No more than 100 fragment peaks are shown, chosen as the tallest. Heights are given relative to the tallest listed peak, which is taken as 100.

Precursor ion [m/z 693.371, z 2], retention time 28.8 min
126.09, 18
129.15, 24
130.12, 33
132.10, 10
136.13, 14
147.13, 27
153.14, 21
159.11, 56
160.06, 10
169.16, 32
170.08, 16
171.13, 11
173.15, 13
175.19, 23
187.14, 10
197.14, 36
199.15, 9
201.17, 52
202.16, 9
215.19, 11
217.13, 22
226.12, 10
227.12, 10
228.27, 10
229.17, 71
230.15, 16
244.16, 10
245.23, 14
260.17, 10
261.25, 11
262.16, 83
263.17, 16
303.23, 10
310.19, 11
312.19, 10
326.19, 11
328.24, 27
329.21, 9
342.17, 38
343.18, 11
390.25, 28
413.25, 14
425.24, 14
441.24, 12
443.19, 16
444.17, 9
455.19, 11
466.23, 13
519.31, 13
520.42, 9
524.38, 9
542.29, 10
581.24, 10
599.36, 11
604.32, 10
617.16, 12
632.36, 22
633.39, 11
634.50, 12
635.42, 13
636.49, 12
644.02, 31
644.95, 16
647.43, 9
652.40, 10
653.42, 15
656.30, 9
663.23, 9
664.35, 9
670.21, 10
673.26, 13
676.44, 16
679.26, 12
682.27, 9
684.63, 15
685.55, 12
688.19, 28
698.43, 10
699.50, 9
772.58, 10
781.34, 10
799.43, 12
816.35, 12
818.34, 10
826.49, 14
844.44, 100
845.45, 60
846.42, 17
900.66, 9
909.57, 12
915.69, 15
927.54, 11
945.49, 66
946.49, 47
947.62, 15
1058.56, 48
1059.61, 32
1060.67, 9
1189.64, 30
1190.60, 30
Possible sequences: {"VPMITPDLESGVK": "near certain, 99%"}
Modified residues: none
Molecular formula: C61H104N14O20S
Share of listed intensity explained: 43%
Cleavages seen: 10 of 12
Protein match: Plexin-A2 (Plxna2, P70207)
Precursor neutral mass: 1384.727 Da
Order not shown by the fragments: P6-D7, G11-V12
Labelled peaks:
844.44: y8
229.17: y2-17
945.49: y9
845.45: y8 M+1
1058.56: y10
946.49: y9 M+1
197.14: b2
130.12: y1-17
169.16: a2
1059.61: y10 M+1
644.02: y12^2
1189.64: y11
390.25: y4
328.24: b3
147.13: y1
129.15: y1-18
632.36: y6
684.63: precursor-18^2
826.49: y8-18
413.25: a4
519.31: y5
441.24: b4
633.39: y6 M+1
310.19: b3-18
542.29: b5
303.23: y3
524.38: b5-18

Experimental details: Species sampled: Mus musculus. Cell surface proteins biotinylated with Sulfo-NHS-SS-biotin and enriched, then digested; about 1 µg loaded on Evotips and separated on an Evosep One (15 cm column, 44 min) coupled to an Orbitrap Fusion Lumos, positive mode, with ion trap CID MS2. Sample conditions: material: pancreatic cancer cells; genotype: wild type (parental); extract: cell surface biotinylation enrichment. Enzyme: trypsin. Tandem mass spectra were obtained on Orbitrap Fusion Lumos by means of HCD fragmentation. Fragments were measured at unit resolution, so match them within 0.5 m/z.